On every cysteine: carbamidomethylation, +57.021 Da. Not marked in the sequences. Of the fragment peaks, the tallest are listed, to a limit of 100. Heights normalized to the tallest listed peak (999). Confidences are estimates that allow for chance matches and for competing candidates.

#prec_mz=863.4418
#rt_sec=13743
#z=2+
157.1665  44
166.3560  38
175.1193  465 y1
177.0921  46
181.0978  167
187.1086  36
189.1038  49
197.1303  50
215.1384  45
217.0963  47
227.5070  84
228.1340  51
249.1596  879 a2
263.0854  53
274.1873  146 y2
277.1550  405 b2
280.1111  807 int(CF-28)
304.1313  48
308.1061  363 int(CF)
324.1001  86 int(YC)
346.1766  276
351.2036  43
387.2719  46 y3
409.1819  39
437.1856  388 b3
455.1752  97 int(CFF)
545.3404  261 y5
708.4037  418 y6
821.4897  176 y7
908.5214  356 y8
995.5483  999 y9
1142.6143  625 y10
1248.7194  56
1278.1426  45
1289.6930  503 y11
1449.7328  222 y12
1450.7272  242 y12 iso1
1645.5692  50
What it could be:
1) LYCFFSSLYSALVR (prob. 0.99)
Modified residues: only the fixed ones | Elemental formula: C82H120N18O21S | Theoretical neutral mass: 1724.8596 Da | Precursor mass error: +5.5 ppm | Matched intensity: 86% | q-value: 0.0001 | Protein's organism: Mus musculus

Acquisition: The sample originates from Mus musculus. Digested with trypsin. Precursors were fragmented using HCD; instrument: Q Exactive.